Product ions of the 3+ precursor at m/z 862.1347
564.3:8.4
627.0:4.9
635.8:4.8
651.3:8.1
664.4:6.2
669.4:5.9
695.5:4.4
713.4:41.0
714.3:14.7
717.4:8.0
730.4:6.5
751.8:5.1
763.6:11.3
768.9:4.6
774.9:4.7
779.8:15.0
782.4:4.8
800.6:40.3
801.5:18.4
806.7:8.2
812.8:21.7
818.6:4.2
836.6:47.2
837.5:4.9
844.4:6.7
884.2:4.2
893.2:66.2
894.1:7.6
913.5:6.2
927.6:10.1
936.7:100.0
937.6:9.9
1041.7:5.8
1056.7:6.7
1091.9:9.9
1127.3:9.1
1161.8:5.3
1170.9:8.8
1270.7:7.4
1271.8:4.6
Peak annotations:
* 695.5 = y8-H2O
* 713.4 = y8
* 714.3 = y8 isotope
* 717.4 = b5
* 763.6 = b13-H2O²⁺
* 782.4 = y9-H2O
* 800.6 = y9
* 801.5 = y9 isotope
* 836.6 = b15²⁺
* 884.2 = b16-H2O²⁺
* 893.2 = b16²⁺
* 913.5 = y10
* 927.6 = b7
* 936.7 = b17²⁺
* 1041.7 = y12
* 1056.7 = b8
* 1091.9 = b21²⁺
* 1127.3 = b22²⁺
* 1161.8 = b23-H2O²⁺
* 1170.9 = b23²⁺ or y13
* 1270.7 = b10
* 1271.8 = b10 isotope
Leading candidate: (+229.16)-VTASEPLETLGSEGALSPGGVASLL
Confidence: 90%
Theoretical neutral mass: 2583.3846 Da
Backbone bonds with an ion: 10 of 24
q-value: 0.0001
Precursor neutral mass: 2583.382 Da
Termini: one end was not made by the enzyme
Order not fixed by the main ion series: V1-E5, P6-L7, T9-L10, G11-E13, G14-A15, P18-V21, S23-L25

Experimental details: Taxonomy: Rattus norvegicus. Recorded for this sample: strain: Han Wistar (RjHan:WI); time: 12 weeks on diet; diet: CDAA and CSAA animals mixed in one TMT plex. Digestion of the proteins employed trypsin. Precursors were fragmented using CID; instrument: Orbitrap Fusion Lumos. Expect fragment mass errors of up to 0.5 m/z.